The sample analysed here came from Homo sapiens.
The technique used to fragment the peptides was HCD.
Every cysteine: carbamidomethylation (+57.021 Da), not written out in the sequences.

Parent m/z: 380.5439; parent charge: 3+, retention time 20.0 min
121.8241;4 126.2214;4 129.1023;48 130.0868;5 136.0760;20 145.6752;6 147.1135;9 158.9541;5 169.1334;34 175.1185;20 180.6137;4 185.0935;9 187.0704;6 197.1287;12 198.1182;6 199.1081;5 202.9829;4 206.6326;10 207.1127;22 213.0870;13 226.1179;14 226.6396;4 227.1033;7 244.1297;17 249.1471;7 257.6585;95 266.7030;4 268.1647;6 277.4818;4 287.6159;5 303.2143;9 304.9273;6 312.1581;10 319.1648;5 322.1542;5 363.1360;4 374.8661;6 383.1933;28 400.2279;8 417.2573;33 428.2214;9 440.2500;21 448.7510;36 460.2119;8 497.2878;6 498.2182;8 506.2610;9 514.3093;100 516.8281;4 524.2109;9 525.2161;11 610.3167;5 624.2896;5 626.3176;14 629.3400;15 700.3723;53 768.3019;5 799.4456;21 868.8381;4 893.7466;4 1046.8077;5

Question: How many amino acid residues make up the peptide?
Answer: Peptide length = 10 residues.

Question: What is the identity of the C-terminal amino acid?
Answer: Arginine (R)

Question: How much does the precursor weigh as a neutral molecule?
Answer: 1138.610 Da [(m/z − 1.00728) × 3].

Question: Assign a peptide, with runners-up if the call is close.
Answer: KDPVADPNKR 99%

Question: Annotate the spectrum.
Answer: 169.1334 (int. PV-CO), 175.1185 (y1), 185.0935 (int. DP-CO), 187.0704 (int. AD), 197.1287 (int. PV), 213.0870 (int. DP), 226.1179 (b2-H2O), 227.1033 (b2-NH3), 244.1297 (b2), 249.1471 (y4-NH3 2+), 257.6585 (y4 2+), 268.1647 (int. PVA), 303.2143 (y2), 312.1581 (int. DPV), 374.8661 (p-NH3 3+), 383.1933 (int. DPVA), 400.2279 (y7 2+), 417.2573 (y3), 440.2500 (b4), 448.7510 (y8 2+), 497.2878 (y4-NH3), 506.2610 (y9 2+), 514.3093 (y4), 626.3176 (b6), 629.3400 (y5), 700.3723 (y6), 799.4456 (y7)

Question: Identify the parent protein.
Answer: Nicotinamide phosphoribosyltransferase (NAMPT, P43490), residues 415 to 424.

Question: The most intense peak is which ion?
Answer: The ion y4 gives the peak at m/z 514.3093; it corresponds to the last 4 residues (PNKR), charge 1+.